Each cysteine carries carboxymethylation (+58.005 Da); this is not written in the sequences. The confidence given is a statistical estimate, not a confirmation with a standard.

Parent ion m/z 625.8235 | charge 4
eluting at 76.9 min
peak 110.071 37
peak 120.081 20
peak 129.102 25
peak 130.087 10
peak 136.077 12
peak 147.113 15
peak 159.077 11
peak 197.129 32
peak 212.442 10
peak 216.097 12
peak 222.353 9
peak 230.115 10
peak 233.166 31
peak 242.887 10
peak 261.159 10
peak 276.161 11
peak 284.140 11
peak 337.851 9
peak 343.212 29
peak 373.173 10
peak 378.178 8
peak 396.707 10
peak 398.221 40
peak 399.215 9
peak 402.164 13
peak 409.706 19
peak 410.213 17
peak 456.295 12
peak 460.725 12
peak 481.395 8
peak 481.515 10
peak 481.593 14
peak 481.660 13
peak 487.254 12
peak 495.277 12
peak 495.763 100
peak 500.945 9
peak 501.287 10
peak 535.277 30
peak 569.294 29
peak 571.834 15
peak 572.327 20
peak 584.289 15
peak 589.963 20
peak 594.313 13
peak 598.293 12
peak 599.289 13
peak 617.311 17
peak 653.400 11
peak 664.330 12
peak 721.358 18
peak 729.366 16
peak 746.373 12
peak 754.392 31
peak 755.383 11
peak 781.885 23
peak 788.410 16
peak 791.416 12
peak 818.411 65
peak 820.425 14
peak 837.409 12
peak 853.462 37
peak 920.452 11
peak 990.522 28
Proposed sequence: LFHQHQEPAKPAVQAPWSTAEK
Estimated confidence: 90%
Calculated mass: 2499.2659 Da
Share of listed intensity explained: 34%
Bond coverage: 11 of 21
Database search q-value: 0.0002
Protein match: Intersectin-1 (ITSN1, Q15811)
Position in protein: 708-729
Observed mass: 2499.265 Da
Order not fixed by the main ion series: L1-F2, Q4-Q6, A9-P11, A12-A15, S18-A20
Interpreted peaks: y7 (818.411) | b3 (398.221) | imm H (110.071) | a2 (233.166) | y5 (535.277) | y1-H2O (129.102) | imm F (120.081) | y7^2 (409.706) | y6 (721.358) | y1 (147.113) | y11^2 (594.313) | b6 (791.416) | b7^2 (460.725) | y14^3 (495.277) | y2 (276.161) | b7 (920.452) | y1-NH3 (130.087) | b2 (261.159)

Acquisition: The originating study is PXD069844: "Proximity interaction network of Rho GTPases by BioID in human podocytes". Sample organism: Homo sapiens. Recorded for this sample: material: immortalized podocytes, streptavidin pulldown; treatment: BioID bait Rac1; genotype: wild type. Protein digestion was performed with trypsin. Spectrometer: Orbitrap Fusion.